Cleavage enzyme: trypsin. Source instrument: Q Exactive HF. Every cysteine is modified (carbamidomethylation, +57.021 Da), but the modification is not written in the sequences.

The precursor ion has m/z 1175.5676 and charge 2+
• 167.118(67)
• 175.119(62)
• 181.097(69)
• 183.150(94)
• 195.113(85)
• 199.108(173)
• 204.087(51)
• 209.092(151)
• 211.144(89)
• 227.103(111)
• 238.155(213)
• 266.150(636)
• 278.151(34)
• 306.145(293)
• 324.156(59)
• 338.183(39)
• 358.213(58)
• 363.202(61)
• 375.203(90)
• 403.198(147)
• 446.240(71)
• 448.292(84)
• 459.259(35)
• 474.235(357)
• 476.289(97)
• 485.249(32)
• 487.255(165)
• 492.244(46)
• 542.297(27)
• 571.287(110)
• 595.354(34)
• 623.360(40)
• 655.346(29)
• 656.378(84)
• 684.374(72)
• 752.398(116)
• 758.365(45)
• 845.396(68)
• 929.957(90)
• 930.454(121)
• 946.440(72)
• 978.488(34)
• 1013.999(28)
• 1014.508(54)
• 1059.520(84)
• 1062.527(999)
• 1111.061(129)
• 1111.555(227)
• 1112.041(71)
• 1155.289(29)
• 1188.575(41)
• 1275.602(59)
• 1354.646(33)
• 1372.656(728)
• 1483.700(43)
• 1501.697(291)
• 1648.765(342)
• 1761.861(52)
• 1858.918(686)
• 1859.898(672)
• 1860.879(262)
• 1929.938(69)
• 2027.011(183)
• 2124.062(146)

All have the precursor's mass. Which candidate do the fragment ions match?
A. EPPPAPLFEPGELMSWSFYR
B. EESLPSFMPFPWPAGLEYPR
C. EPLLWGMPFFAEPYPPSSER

A: EPPPAPLFEPGELMSWSFYR.

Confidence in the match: 99%
Peak identities:
175.119 y1
338.183 y2
485.249 y3
758.365 y5
845.396 y6
1275.602 y10
1372.656 y11
1501.697 y12
1648.765 y13
1761.861 y14
1858.918 y15
929.957 y15++
1929.938 y16
2027.011 y17
1013.999 y17++
2124.062 y18
1062.527 y18++
1111.061 y19++
227.103 b2
324.156 b3
492.244 b5
978.488 b9
1354.646 y11-H2O
1483.700 y12-H2O
209.092 b2-H2O
306.145 b3-H2O
403.198 b4-H2O
474.235 b5-H2O
571.287 b6-H2O
684.374 b7-H2O
199.108 a2
167.118 int PP-CO
183.150 int PL-CO
195.113 int PP
211.144 int PL
266.150 int PPA
358.213 int PLF
476.289 int PPAPL
623.360 int PPAPLF
655.346 int PAPLFE
930.454 y15++ iso1
1014.508 y17++ iso1
1111.555 y19++ iso1